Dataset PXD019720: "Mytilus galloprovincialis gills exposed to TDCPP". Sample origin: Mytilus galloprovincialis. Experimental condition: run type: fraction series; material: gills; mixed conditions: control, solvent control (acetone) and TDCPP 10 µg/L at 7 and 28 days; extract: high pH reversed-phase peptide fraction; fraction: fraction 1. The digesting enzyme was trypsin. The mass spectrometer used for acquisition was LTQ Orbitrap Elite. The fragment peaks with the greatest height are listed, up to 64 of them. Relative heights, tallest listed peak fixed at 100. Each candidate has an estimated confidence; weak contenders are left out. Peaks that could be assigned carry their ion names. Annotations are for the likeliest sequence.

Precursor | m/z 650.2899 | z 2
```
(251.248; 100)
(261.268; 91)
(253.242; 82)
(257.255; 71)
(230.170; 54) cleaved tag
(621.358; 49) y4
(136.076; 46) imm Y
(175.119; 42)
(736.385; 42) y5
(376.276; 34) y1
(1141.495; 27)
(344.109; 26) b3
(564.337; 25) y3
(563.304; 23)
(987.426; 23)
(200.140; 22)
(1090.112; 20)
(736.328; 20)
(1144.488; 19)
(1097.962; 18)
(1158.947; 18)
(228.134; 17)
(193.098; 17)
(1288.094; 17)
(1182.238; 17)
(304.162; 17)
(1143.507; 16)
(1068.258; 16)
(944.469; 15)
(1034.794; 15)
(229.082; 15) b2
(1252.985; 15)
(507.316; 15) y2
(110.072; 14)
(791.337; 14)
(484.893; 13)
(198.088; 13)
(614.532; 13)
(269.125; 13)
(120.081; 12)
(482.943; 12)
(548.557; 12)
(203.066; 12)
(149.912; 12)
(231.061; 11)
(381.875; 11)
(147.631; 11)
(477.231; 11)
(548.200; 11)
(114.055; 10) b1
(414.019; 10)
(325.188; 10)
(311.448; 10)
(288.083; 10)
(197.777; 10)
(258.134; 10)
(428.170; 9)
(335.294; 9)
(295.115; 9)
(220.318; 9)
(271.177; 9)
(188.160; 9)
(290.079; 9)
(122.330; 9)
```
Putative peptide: (ac)-ADDGYDGGMK(tmt)
Est. probability: 99%
Elemental formula: C51[13C]4H83N12[15N]O21S
Precursor error: +0.1 ppm
Matched intensity: 23%
From protein: Heterogeneous nuclear ribonucleoprotein K (MGAL_10B008791, A0A8B6C7D8)
Location: 2-11
Protein's organism: Mytilus galloprovincialis
Measured neutral mass: 1298.565 Da